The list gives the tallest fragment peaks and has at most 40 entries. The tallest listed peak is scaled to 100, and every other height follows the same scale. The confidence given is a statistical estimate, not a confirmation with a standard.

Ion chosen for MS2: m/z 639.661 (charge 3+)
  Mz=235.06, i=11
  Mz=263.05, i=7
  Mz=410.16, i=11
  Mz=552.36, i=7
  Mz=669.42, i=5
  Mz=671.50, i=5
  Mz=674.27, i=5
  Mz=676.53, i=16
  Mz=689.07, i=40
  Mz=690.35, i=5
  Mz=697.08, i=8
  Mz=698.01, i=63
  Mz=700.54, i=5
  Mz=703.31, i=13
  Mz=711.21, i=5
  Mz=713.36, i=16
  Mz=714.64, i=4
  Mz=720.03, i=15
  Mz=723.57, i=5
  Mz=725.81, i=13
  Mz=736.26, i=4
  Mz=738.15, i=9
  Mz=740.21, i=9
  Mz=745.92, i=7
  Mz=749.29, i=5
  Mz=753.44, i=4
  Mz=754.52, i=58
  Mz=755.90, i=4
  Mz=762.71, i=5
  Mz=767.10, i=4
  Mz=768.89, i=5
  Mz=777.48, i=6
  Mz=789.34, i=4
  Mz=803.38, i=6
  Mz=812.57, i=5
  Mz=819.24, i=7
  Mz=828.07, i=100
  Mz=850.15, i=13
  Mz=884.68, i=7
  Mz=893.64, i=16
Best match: DFFIGNDALKKASAGYSL
ID confidence: probable
Mods: none | Molecular formula: C88H133N21O27 | Share of listed intensity explained: 62% | Bond coverage: 7 of 17 | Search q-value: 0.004 | Organism: Schizosaccharomyces pombe | Neutral mass: 1915.961 Da
Peak assignments:
235.06 a_2
263.05 b_2
410.16 b_3
669.42 y_13^2+
689.07 y_14-18^2+
698.01 y_14^2+
740.21 b_14^2+
754.52 y_15^2+
828.07 y_16^2+
850.15 b_16^2+
893.64 b_17^2+

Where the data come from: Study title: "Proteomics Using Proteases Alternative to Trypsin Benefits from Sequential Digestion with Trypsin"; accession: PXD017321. The sample was obtained from Schizosaccharomyces pombe OY26. Recorded for this sample: strain: oy26; material: whole cell lysate; extract: in-gel digest with AspN. The enzyme used for digestion was Asp-N. The instrument was LTQ Orbitrap Elite, and the fragmentation method was CID. Expect fragment mass errors of up to 0.5 m/z.